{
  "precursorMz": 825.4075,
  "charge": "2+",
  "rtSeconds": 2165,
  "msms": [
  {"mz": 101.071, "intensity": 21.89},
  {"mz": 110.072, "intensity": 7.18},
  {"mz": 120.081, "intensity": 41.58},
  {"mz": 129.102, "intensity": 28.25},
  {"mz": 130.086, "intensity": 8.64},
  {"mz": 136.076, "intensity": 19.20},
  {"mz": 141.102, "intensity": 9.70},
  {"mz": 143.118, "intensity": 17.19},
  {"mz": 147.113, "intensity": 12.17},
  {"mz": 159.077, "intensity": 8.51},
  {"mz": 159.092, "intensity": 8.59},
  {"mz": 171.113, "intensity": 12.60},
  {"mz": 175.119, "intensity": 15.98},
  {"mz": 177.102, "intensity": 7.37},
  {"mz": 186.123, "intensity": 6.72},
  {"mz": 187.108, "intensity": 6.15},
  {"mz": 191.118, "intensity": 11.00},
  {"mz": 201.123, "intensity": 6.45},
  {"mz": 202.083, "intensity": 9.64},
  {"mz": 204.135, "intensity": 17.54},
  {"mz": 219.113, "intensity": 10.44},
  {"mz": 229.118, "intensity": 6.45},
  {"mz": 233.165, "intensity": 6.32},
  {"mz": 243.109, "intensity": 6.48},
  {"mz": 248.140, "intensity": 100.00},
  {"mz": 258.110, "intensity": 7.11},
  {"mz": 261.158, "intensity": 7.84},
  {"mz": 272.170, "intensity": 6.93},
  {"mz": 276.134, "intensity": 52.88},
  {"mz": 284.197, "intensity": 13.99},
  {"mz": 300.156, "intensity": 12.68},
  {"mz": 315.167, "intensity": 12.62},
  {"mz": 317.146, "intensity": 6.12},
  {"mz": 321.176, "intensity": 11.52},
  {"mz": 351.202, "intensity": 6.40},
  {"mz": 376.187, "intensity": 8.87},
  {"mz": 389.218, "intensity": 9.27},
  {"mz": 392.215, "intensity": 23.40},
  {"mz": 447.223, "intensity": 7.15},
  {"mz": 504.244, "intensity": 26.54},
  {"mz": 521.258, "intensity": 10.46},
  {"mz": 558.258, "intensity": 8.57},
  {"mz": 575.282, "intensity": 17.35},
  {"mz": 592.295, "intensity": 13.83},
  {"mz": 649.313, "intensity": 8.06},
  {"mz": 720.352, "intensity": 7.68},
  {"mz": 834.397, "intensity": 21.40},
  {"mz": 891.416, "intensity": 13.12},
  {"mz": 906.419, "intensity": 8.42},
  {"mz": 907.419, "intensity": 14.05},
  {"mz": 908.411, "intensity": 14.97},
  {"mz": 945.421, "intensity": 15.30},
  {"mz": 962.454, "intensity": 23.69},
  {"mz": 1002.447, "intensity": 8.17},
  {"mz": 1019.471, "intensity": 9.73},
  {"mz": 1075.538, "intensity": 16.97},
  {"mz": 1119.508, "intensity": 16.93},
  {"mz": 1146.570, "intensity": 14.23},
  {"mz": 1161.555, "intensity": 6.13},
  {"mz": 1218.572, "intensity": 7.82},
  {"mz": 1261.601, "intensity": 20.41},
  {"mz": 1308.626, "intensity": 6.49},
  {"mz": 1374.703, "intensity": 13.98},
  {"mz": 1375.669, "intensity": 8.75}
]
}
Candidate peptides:
1. (cam)-AFLDALQNQAEASSK, 0.65
Measured neutral mass: 1648.800 Da
Annotated peaks:
y1: 147.113
y3: 321.176
y4: 392.215
y5: 521.258
y6: 592.295
y7: 720.352
y8: 834.397
y9: 962.454
y10: 1075.538
y11: 1146.570
y12: 1261.601
b2: 276.134
b3: 389.218
b4: 504.244
b5: 575.282
y1-H2O: 129.102
y1-NH3: 130.086
y9-NH3: 945.421
a1: 101.071
a2: 248.140
int. AS: 159.077
int. LD-CO: 201.123
int. LD: 229.118
int. FL-CO: 233.165
int. QN: 243.109
int. FL: 261.158
int. LDA: 300.156
int. FLD: 376.187
int. FLDA: 447.223
imm F: 120.081

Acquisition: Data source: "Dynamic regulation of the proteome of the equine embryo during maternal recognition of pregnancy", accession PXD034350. Source species: Equus caballus. Experimental condition: material: embryo (conceptus). Digestion of the proteins employed trypsin. Note that the data were acquired on Q Exactive HF with HCD fragmentation.